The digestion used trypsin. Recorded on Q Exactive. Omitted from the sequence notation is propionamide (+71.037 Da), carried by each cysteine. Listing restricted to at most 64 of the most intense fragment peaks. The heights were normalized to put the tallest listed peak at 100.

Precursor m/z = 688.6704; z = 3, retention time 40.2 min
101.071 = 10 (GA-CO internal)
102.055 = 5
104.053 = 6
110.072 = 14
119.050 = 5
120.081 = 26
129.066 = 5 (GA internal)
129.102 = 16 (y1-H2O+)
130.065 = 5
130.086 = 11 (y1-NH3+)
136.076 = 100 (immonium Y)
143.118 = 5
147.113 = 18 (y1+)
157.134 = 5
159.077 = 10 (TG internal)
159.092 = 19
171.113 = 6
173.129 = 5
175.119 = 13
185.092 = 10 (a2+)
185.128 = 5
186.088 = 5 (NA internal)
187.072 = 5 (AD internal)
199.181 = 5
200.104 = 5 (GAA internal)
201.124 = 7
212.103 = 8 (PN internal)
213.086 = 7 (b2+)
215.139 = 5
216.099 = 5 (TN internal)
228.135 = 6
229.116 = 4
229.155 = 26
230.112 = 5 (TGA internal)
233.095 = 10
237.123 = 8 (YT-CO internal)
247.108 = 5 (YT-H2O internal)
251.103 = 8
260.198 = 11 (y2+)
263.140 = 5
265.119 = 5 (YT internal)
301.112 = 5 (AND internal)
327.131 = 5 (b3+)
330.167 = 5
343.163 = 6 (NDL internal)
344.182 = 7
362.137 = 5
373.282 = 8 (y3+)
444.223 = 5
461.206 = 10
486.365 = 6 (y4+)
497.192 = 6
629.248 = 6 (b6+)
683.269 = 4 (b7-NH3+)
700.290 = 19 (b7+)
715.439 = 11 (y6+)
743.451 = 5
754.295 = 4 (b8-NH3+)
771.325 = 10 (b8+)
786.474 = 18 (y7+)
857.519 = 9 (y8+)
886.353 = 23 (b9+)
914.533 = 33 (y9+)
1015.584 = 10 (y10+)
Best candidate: DPNSTNAADYTGAANDLLLK (prob. 99%)
Modifications: none
Molecular formula: C87H138N24O34
Calculated mass: 2062.9807 Da
Precursor mass error: +4.2 ppm
Explained intensity: 64%
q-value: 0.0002
Residues whose order the peaks leave open: D1-P2, S4-N6, N15-D16